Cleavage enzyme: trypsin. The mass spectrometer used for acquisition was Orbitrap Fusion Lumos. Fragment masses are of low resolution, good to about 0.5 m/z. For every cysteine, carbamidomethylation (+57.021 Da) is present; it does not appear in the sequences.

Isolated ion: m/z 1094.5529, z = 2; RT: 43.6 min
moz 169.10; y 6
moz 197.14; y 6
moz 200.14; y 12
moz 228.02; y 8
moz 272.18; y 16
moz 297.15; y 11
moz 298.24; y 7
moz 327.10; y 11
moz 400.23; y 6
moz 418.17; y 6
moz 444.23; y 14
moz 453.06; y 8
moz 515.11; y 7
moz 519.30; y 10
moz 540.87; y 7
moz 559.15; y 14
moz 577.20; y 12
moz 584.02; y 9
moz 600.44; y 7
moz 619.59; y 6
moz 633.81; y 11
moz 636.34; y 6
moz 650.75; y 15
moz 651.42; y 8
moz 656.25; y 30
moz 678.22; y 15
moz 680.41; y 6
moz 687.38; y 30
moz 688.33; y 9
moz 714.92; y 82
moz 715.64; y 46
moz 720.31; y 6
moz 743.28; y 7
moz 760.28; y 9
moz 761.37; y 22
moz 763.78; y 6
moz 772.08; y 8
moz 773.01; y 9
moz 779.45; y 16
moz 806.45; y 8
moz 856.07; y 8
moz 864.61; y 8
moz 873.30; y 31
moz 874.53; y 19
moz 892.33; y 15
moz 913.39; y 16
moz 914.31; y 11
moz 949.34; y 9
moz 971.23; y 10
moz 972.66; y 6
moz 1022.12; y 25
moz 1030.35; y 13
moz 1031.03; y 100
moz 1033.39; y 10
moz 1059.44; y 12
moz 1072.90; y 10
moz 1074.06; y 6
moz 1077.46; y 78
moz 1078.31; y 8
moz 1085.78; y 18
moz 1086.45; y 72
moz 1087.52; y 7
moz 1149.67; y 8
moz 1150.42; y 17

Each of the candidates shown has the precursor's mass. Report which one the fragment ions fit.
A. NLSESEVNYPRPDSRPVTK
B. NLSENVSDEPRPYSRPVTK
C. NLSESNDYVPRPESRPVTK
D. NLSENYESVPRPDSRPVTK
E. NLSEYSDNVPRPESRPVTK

Choose C, NLSESNDYVPRPESRPVTK. b and y ions with a match: 8 for A, 7 for B, 13 for C, 7 for D and 10 for E.

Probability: 99%
Fragment assignments:
* 200.14 = a2
* 228.02 = b2
* 297.15 = b3-H2O
* 444.23 = y4 or b4
* 584.02 = y10^2
* 600.44 = y5
* 687.38 = y6
* 688.33 = y6 isotope
* 714.92 = y12^2
* 743.28 = b7-NH3
* 760.28 = b7
* 873.30 = y15^2 or b15^2
* 913.39 = y8
* 914.31 = y8 isotope
* 1085.78 = precursor-H2O^2
* 1086.45 = precursor-NH3^2
* 1149.67 = y10-NH3